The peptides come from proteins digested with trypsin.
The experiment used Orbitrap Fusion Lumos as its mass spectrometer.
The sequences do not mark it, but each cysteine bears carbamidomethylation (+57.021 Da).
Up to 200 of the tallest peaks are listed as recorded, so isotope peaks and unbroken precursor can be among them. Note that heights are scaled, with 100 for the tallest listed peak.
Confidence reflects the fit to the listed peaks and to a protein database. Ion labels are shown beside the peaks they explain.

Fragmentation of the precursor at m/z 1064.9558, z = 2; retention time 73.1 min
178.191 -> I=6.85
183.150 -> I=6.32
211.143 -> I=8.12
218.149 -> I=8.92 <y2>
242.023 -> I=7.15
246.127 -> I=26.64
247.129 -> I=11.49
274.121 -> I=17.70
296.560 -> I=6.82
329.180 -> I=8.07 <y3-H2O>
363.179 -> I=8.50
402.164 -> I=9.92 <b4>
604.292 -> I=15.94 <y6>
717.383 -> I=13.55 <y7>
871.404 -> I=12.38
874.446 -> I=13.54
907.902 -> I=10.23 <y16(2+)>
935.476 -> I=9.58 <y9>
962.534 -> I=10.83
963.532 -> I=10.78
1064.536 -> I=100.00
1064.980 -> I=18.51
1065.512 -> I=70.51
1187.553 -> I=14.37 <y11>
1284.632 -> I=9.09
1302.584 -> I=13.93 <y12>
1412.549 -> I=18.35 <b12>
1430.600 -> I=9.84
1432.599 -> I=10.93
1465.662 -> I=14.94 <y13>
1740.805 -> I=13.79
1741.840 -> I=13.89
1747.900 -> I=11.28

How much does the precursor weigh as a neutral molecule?
Multiplying (m/z − 1.00728) by 2 gives a neutral mass of 2127.897 Da.

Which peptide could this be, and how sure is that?
DAQSFDYDHDAFLGAEEAK - high, 99%